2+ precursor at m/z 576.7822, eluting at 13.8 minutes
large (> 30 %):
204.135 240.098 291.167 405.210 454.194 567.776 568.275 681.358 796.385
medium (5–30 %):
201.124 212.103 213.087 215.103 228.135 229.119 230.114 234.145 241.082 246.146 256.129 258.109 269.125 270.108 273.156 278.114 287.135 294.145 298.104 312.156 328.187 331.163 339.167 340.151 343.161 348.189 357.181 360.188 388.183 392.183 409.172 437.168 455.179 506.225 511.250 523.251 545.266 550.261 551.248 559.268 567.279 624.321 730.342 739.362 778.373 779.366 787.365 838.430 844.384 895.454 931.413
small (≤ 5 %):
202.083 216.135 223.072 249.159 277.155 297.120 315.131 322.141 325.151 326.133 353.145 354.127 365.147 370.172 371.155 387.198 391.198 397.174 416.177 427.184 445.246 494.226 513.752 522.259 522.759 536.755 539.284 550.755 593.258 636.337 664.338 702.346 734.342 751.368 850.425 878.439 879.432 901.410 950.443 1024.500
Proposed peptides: {"QEVDLYNSK[Carbamidomethyl]": 0.75, "something else": 0.25}
Assignments: 201.12 int. EV-CO | 202.08 int. NS | 204.14 y1 | 215.10 int. VD | 229.12 int. EV | 230.11 a2 | 240.10 b2-H2O | 241.08 b2-NH3 | 249.16 int. LY-CO | 258.11 b2 | 273.16 y2-H2O | 277.16 int. LY | 278.11 int. YN | 291.17 y2 | 328.19 int. VDL | 339.17 b3-H2O | 340.15 b3-NH3 | 357.18 b3 | 365.15 int. YNS | 387.20 y3-H2O | 388.18 y3-NH3 | 391.20 int. LYN | 392.18 int. DLY | 405.21 y3 | 454.19 b4-H2O | 455.18 b4-NH3 | 506.23 int. DLYN | 550.26 y4-H2O | 551.25 y4-NH3 | 567.28 b5-H2O | 567.78 precursor-H2O²⁺ | 568.28 y4 | 664.34 y5-NH3 | 681.36 y5 | 730.34 b6-H2O | 778.37 y6-H2O | 779.37 y6-NH3 | 796.39 y6 | 844.38 b7-H2O | 895.45 y7 | 931.41 b8-H2O | 1024.50 y8

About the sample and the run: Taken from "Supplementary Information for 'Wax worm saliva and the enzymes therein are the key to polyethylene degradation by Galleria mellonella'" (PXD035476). The material is from Galleria mellonella. Sample conditions: material: saliva; time: larva; medium: beeswax. Proteins were proteolysed with trypsin. Instrument of acquisition: Q Exactive HF.